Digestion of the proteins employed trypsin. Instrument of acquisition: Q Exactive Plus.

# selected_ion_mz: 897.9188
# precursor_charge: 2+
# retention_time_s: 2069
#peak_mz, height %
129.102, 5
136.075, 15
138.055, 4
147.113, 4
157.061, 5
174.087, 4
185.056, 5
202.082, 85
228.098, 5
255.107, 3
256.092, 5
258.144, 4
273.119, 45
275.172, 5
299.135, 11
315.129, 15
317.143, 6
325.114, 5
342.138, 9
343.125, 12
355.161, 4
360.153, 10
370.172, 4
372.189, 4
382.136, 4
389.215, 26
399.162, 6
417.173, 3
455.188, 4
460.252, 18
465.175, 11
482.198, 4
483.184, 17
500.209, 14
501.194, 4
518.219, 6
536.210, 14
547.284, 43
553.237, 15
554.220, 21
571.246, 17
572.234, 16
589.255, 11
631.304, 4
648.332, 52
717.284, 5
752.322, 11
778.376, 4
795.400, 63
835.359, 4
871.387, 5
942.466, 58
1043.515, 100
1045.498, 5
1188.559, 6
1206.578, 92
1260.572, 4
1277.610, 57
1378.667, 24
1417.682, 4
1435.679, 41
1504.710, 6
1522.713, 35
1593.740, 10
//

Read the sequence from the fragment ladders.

Since the precursor at m/z 897.9188 has charge 2+, its neutral mass is 1793.823 Da.

y series (read from the C-terminus; start 19.018, water plus a proton):
y1 147.113: +128.095 = K
y2 275.172: +128.059 = Q
y3 389.215: +114.043 = N
y4 460.252: +71.037 = A
y5 547.284: +87.032 = S
y6 648.332: +101.048 = T
y7 795.400: +147.068 = F
y8 942.466: +147.066 = F
y9 1043.515: +101.049 = T
y10 1206.578: +163.063 = Y
y11 1277.610: +71.032 = A
y12 1378.667: +101.057 = T
y13 1435.679: +57.012 = G
y14 1522.713: +87.034 = S
y15 1593.740: +71.027 = A
From the last y ion to the whole peptide (MH+): 201.09 = a gap that could be N + S

Reading the b ions from the N-terminus, with a proton (1.007) as the start:
b2 202.082: +201.075 = a gap that could be N + S
b3 273.119: +71.037 = A
b4 360.153: +87.034 = S
b5 417.173: +57.020 = G
b6 518.219: +101.046 = T
b7 589.255: +71.036 = A
b8 752.322: +163.067 = Y

So far the sequence reads <201.075>ASGTAYTFFTSANQK, with masses in place of the unread parts.

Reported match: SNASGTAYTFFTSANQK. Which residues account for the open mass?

201.075 = SN (calculated 201.075)
Calculated mass 1793.822 Da; observed 1793.823 Da.

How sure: 99%
Explained peaks: 147.113 = y1, 275.172 = y2, 389.215 = y3, 460.252 = y4, 547.284 = y5, 648.332 = y6, 795.400 = y7, 942.466 = y8, 1043.515 = y9, 1206.578 = y10, 1277.610 = y11, 1378.667 = y12, 1435.679 = y13, 1522.713 = y14, 1593.740 = y15, 202.082 = b2, 273.119 = b3, 360.153 = b4, 417.173 = b5, 518.219 = b6, 589.255 = b7, 752.322 = b8, 129.102 = y1-H2O, 258.144 = y2-NH3, 372.189 = y3-NH3, 631.304 = y6-NH3, 778.376 = y7-NH3, 1188.559 = y10-H2O, 1417.682 = y13-H2O, 1504.710 = y14-H2O, 185.056 = b2-NH3, 255.107 = b3-H2O, 256.092 = b3-NH3, 342.138 = b4-H2O, 343.125 = b4-NH3, 399.162 = b5-H2O, 500.209 = b6-H2O, 501.194 = b6-NH3, 571.246 = b7-H2O, 572.234 = b7-NH3, 835.359 = b9-H2O, 174.087 = a2, 317.143 = int ASGT, 136.075 = imm Y